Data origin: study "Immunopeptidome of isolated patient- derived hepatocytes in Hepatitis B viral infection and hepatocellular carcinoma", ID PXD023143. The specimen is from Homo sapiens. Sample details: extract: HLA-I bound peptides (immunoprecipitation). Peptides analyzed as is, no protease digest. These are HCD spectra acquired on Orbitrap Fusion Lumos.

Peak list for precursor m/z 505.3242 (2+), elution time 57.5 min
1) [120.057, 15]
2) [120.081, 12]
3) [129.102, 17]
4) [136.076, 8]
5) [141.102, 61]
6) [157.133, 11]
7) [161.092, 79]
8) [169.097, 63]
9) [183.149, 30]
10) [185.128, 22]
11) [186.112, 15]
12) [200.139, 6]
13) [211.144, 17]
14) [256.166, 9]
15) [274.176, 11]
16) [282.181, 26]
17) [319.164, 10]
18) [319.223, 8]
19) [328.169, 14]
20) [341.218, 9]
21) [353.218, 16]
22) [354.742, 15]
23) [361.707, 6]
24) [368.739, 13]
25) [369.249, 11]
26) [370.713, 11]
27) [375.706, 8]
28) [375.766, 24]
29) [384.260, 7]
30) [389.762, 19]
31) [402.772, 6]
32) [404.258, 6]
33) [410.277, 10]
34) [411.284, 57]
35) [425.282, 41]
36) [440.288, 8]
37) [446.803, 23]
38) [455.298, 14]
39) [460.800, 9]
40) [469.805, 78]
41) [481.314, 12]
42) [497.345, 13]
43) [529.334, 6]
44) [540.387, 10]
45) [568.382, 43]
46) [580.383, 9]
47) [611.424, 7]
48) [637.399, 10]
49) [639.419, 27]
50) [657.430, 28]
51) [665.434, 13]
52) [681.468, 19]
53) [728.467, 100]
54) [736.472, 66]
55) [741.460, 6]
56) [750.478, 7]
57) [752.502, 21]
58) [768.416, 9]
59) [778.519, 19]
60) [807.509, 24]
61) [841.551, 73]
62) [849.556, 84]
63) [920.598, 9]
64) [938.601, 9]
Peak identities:
161.09 → y2+ +AA
274.18 → y3+ +L
529.33 → y6+ +VGV
657.43 → y7+ +K
728.47 → y8+ +A
841.55 → y9+ +I
938.60 → y10+ +P
469.81 → y10++
169.10 → b2+ +AP
282.18 → b3+ +I
353.22 → b4+ +A
481.31 → b5+ +K
580.38 → b6+ +V
637.40 → b7+ +G
736.47 → b8+ +V
368.74 → b8++
849.56 → b9+ +L
425.28 → b9++
920.60 → b10+ +A
460.80 → b10++
256.17 → y3-H2O+
141.10 → a2+
157.13 → IA-CO internal
183.15 → PI-CO internal
185.13 → IA internal
200.14 → AK internal
211.14 → PI internal
341.22 → GVLA internal
369.25 → VGVL internal
384.26 → KVGV internal
410.28 → PIAK internal
Interpretation: APIAKVGVLAA
ID confidence: firm, 99%
Mods: none; Chemical formula: C47H84N12O12; Error: +0.7 ppm; Explained intensity: 65%; Bond coverage: 10 of 10; From protein: LIM domain and actin-binding protein 1 (LIMA1, Q9UHB6); Taxon: Homo sapiens; Residues whose order the peaks leave open: none